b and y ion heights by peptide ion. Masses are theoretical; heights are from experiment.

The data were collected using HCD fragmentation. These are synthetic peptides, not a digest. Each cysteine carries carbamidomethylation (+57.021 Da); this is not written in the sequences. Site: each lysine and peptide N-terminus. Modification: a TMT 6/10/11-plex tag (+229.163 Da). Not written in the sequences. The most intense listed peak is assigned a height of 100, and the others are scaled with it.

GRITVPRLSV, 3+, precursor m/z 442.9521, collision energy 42
-----
118.086=18 y1
205.118=27 y2
222.150=53 b2^2
278.692=2 b3^2
287.192=13 b1
329.216=28 b4^2
378.750=51 b5^2
427.276=23 b6^2
443.293=23 b2
474.303=9 y4
505.327=2 b7^2
571.356=100 y5
657.424=4 b4
670.425=15 y6
756.493=6 b5
771.472=20 y7
853.546=2 b6
884.556=8 y8
-----

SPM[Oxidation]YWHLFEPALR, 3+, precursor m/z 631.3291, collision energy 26
-----
175.119=17 y1
456.293=36 y4
491.777=39 y8^2
524.250=100 b6^2
561.290=13 b3
580.792=62 b7^2
584.817=5 y9^2
585.336=19 y5
654.326=12 b8^2
718.847=32 b9^2
724.354=27 b4
732.404=86 y6
788.392=4 y12^2
802.892=5 b11^2
845.488=51 y7
859.434=7 b12^2
910.433=19 b5
982.547=17 y8
-----

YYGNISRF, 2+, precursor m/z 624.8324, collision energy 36
-----
166.086=8 y1
322.187=6 y2
393.234=36 b1
409.219=5 y3
522.303=4 y4
542.293=18 b7^2
556.297=18 b2
613.318=25 b3
636.346=2 y5
693.368=15 y6
727.361=100 b4
840.445=25 b5
856.431=28 y7
927.477=19 b6
-----